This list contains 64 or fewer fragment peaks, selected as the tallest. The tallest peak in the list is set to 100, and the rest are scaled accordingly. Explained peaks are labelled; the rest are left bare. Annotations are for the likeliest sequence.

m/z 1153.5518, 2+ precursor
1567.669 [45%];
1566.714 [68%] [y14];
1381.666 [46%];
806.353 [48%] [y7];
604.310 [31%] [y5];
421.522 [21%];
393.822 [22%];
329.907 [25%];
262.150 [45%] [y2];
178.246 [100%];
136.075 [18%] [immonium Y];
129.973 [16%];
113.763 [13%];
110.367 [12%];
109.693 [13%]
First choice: YISNYVSVFDQALSDNIDSR 60%
Observed mass: 2305.089 Da

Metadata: Recorded for this sample: organism: Saccharomyces cerevisiae. The digest was prepared with trypsin. Spectra were acquired by HCD fragmentation.